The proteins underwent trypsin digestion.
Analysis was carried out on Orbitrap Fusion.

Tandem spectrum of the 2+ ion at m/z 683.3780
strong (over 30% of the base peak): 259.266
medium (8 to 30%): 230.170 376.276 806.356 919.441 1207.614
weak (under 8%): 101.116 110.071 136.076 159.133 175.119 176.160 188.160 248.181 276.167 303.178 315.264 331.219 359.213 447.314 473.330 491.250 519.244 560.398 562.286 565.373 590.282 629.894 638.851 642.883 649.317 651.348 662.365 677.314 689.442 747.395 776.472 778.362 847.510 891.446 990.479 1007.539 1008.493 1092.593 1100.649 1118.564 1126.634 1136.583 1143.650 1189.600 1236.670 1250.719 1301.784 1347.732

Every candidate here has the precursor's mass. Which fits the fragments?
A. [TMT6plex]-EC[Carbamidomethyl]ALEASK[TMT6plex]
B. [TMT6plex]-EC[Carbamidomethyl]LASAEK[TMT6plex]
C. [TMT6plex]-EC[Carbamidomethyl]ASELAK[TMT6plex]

Chosen: C ([TMT6plex]-EC[Carbamidomethyl]ASELAK[TMT6plex]).

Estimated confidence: 0.99
Fragment annotation:
230.170	tag ion
331.219	a1
359.213	b1
376.276	y1
447.314	y2
491.250	a2
519.244	b2
560.398	y3
562.286	a3
590.282	b3
649.317	a4
677.314	b4
689.442	y4
776.472	y5
778.362	a5
806.356	b5
847.510	y6
891.446	a6
919.441	b6
990.479	b7
1007.539	y7